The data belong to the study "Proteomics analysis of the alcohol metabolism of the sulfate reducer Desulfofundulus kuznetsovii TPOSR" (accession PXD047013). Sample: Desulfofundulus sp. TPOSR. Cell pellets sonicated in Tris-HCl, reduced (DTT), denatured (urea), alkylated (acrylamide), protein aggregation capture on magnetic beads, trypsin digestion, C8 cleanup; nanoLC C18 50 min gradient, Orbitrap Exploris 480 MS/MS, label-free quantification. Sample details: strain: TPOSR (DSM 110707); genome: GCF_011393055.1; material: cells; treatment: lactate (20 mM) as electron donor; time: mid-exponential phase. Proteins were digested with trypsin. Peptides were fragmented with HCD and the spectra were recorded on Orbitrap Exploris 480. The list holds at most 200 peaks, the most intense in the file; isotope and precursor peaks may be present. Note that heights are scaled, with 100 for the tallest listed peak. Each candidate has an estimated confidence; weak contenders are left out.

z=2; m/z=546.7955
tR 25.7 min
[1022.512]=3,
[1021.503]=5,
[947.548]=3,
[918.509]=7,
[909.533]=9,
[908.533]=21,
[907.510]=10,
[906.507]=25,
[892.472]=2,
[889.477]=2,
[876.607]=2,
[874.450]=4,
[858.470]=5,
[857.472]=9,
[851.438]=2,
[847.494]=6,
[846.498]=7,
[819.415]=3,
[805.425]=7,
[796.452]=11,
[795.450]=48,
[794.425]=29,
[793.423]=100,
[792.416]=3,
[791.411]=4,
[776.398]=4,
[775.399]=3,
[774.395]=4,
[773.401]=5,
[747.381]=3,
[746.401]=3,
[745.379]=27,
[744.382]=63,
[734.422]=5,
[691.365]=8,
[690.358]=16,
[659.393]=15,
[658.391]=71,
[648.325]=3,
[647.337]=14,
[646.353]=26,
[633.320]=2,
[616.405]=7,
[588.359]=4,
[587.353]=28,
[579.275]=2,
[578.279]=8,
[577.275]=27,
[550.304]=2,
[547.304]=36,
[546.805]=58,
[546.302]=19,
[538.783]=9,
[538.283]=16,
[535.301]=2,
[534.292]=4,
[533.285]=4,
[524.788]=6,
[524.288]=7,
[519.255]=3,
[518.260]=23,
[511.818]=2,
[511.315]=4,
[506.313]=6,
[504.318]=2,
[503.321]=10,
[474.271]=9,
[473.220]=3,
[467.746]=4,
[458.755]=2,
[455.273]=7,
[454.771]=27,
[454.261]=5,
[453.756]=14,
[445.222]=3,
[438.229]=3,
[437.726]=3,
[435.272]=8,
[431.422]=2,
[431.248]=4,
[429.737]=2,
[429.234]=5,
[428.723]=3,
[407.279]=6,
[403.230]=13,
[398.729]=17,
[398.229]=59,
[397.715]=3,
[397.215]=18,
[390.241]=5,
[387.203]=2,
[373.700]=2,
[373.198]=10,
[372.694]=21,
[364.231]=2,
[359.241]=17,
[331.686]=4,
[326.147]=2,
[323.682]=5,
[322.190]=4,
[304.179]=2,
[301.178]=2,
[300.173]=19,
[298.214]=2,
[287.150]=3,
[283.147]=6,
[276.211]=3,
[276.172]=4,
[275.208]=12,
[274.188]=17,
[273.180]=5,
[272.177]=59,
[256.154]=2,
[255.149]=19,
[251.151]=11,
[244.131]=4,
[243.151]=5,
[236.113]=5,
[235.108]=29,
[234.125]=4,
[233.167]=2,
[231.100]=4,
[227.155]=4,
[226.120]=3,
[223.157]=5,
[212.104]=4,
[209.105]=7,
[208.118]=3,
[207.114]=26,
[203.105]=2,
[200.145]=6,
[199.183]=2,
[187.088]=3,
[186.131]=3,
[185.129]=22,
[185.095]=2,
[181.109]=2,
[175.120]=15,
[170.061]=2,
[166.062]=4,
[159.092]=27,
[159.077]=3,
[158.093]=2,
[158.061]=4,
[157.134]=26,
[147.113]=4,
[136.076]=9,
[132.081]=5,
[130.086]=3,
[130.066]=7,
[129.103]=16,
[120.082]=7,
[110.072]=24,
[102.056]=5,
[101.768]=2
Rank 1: WLFKDEVR 90%
Mods: none
Elemental formula: C52H77N13O13
Monoisotopic mass: 1091.5764 Da
Intensity explained: 30%
Bond coverage: 7 of 7
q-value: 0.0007
Measured neutral mass: 1091.576 Da
Annotated peaks: 175.120 [y1 +R], 274.188 [y2 +V], 403.230 [y3 +E], 518.260 [y4 +D], 646.353 [y5 +K], 323.682 [y5^2], 793.423 [y6 +F], 397.215 [y6^2], 906.507 [y7 +L], 453.756 [y7^2], 300.173 [b2 +WL], 690.358 [b5 +FKD], 819.415 [b6 +E], 158.093 [y1-NH3], 776.398 [y6-NH3], 889.477 [y7-NH3], 429.234 [b3-H2O], 272.177 [a2], 791.411 [a6], 538.283 [p-NH3^2], 102.056 [imm E], 120.082 [imm F], 159.092 [imm W], 273.180 [a2 iso1], 301.178 [b2 iso1], 397.715 [y6^2 iso1], 454.261 [y7^2 iso1], 538.783 [p-NH3^2 iso1], 691.365 [b5 iso1], 792.416 [a6 iso1], 794.425 [y6 iso1], 907.510 [y7 iso1]
Probably co-isolated: ALLHALDLAR (2+), giving 185.129 [b2], 298.214 [b3], 359.241 [y3], 435.272 [b4], 474.271 [y4], 506.313 [b5], 587.353 [y5], 658.391 [y6], 734.422 [b7], 795.450 [y7], 908.533 [y8]